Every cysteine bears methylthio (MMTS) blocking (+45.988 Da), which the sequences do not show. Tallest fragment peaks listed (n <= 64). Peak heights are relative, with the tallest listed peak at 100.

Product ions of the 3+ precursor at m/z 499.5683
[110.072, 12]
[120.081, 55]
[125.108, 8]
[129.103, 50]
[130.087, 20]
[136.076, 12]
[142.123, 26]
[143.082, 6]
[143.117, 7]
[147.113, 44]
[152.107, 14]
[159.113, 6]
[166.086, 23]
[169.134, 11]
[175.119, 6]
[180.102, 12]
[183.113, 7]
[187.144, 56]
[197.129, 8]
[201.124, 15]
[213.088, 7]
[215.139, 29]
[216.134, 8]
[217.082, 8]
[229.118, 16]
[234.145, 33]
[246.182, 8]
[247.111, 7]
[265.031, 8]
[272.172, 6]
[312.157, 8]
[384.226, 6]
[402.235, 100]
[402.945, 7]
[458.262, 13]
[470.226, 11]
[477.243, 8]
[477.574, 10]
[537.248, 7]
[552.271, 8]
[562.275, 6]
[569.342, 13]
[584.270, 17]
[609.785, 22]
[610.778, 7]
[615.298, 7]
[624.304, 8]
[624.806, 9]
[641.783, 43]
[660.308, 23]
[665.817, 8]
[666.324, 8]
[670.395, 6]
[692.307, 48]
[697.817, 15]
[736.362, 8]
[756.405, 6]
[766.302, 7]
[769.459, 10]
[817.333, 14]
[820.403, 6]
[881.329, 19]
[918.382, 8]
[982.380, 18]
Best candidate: LTDCVVM(ox)RDPASK
ID confidence: 99%
Other contenders: none close
Calculated mass: 1495.6833 Da
Mass error: -0.2 ppm
Intensity explained: 54%
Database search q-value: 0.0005
Protein: Heterogeneous nuclear ribonucleoproteins A2/B1 (HNRNPA2B1, P22626)
Protein's organism: Homo sapiens
Precursor neutral mass: 1495.683 Da
Stretches of unproven order: C4-V6, M7-D9, P10-A11
Assignments:
[110.072, 12] = ?
[120.081, 55] = ?
[125.108, 8] = ?
[129.103, 50] = y1-H2O
[130.087, 20] = y1-NH3
[136.076, 12] = ?
[142.123, 26] = ?
[143.082, 6] = ?
[143.117, 7] = ?
[147.113, 44] = y1
[152.107, 14] = ?
[159.113, 6] = ?
[166.086, 23] = ?
[169.134, 11] = ?
[175.119, 6] = ?
[180.102, 12] = ?
[183.113, 7] = ?
[187.144, 56] = a2
[197.129, 8] = b2-H2O
[201.124, 15] = ?
[213.088, 7] = internal DP
[215.139, 29] = b2
[216.134, 8] = y2-H2O
[217.082, 8] = internal TD
[229.118, 16] = ?
[234.145, 33] = y2
[246.182, 8] = ?
[247.111, 7] = internal VM(ox)
[265.031, 8] = internal DC
[272.172, 6] = ?
[312.157, 8] = b3-H2O
[384.226, 6] = y4-H2O
[402.235, 100] = y4
[402.945, 7] = ?
[458.262, 13] = ?
[470.226, 11] = ?
[477.243, 8] = ?
[477.574, 10] = ?
[537.248, 7] = ?
[552.271, 8] = y10-CH4SO²⁺
[562.275, 6] = ?
[569.342, 13] = ?
[584.270, 17] = y10²⁺
[609.785, 22] = y11-CH4SO²⁺
[610.778, 7] = ?
[615.298, 7] = ?
[624.304, 8] = ?
[624.806, 9] = ?
[641.783, 43] = y11²⁺
[660.308, 23] = y12-CH4SO²⁺
[665.817, 8] = ?
[666.324, 8] = ?
[670.395, 6] = ?
[692.307, 48] = y12²⁺
[697.817, 15] = ?
[736.362, 8] = ?
[756.405, 6] = y7-CH4SO
[766.302, 7] = ?
[769.459, 10] = ?
[817.333, 14] = ?
[820.403, 6] = y7
[881.329, 19] = ?
[918.382, 8] = ?
[982.380, 18] = ?

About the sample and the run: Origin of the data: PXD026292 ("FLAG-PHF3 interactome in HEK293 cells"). The biological material was derived from Homo sapiens. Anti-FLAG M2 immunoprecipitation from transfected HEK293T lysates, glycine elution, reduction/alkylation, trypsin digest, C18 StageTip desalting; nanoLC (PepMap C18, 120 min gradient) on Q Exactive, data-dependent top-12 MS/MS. Recorded for this sample: strain: HEK293T; material: cells (anti-FLAG immunoprecipitate); time: 48 h after transfection. Proteins were subjected to digestion with trypsin. Instrument used: Q Exactive. Fragmentation used: HCD.